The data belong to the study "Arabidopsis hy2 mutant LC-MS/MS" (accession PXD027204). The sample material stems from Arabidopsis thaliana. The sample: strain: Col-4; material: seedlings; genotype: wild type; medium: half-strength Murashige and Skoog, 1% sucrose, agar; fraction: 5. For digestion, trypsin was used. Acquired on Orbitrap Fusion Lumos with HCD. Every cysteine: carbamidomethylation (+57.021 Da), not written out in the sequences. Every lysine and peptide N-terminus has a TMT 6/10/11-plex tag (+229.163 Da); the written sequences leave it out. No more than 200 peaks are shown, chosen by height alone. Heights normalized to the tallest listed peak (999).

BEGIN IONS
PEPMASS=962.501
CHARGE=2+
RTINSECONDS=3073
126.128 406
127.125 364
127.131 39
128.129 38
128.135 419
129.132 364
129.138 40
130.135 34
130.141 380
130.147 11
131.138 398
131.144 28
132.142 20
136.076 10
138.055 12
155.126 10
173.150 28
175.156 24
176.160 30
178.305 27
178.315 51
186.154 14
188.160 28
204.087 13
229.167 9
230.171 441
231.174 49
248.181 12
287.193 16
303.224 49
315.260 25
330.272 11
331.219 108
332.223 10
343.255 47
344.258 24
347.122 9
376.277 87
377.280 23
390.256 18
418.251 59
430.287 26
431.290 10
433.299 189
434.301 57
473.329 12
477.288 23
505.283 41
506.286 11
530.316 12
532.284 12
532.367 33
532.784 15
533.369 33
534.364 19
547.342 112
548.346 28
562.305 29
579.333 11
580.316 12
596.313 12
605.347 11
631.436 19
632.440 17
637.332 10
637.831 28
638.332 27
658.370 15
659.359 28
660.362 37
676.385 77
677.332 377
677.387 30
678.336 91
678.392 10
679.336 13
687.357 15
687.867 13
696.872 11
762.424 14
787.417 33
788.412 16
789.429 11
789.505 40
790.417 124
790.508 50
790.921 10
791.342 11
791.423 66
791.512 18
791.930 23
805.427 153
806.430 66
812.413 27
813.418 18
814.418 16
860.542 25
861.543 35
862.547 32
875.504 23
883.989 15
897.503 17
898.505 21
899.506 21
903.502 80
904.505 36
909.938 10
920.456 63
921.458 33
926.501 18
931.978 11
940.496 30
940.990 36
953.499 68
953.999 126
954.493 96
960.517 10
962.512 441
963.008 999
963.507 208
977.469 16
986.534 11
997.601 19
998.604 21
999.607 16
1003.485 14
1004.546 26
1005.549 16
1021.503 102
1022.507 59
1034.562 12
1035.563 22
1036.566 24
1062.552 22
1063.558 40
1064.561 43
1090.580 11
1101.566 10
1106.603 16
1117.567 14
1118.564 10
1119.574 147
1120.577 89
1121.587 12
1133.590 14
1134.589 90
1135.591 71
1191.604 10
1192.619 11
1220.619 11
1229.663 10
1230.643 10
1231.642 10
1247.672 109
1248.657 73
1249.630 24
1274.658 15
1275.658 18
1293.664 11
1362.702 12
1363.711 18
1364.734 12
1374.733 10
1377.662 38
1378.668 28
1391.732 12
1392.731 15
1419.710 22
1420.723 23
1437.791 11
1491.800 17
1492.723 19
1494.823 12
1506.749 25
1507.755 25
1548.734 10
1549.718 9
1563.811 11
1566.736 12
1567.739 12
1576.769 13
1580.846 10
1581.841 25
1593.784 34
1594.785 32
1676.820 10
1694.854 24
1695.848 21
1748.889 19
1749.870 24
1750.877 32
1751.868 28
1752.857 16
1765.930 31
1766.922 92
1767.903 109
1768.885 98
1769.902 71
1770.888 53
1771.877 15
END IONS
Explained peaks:
126.128 reporter
127.125 reporter
127.131 reporter
128.129 reporter
128.135 reporter
129.132 reporter
129.138 reporter
130.135 reporter
130.141 reporter
130.147 reporter
131.138 reporter
131.144 reporter
132.142 reporter isotope
230.171 cleaved tag
231.174 cleaved tag isotope
303.224 a1
331.219 b1
332.223 b1 isotope
347.122 int SSGD
376.277 y1
377.280 y1 isotope
390.256 a2
418.251 b2
433.299 y2
434.301 y2 isotope
477.288 a3
505.283 b3
506.286 b3 isotope
530.316 y3-NH3
547.342 y3
548.346 y3 isotope
562.305 b4
658.370 y4-H2O
659.359 y4-NH3
676.385 y4
677.332 b5
677.387 y4 isotope
678.336 b5 isotope
678.392 y4 2nd isotope
679.336 b5 2nd isotope
762.424 a6
787.417 y5-H2O
790.417 b6
805.427 y5
806.430 y5 isotope
875.504 a7
903.502 b7
904.505 b7 isotope
920.456 y6
921.458 y6 isotope
953.499 prec-H2O^2
953.999 prec-H2O^2 isotope
954.493 prec-H2O^2 2nd isotope
986.534 b8-H2O
1003.485 y7-H2O
1004.546 b8
1005.549 b8 isotope
1021.503 y7
1022.507 y7 isotope
1101.566 b9-H2O
1117.567 y8-NH3
1118.564 y8-NH3 isotope
1119.574 b9
1120.577 b9 isotope
1121.587 b9 2nd isotope
1134.589 y8
1135.591 y8 isotope
1229.663 y9-H2O
1230.643 y9-NH3
1231.642 y9-NH3 isotope
1247.672 y9
1362.702 y10
1363.711 y10 isotope
1377.662 b11
1378.668 b11 isotope
1419.710 y11
1420.723 y11 isotope
1506.749 y12
1507.755 y12 isotope
1548.734 b13
1576.769 y13-NH3
1593.784 y13
1594.785 y13 isotope
Best match: TSSGDILTDEENGK (0.99)
Observed mass: 1922.987 Da; Residues the ladder does not order: none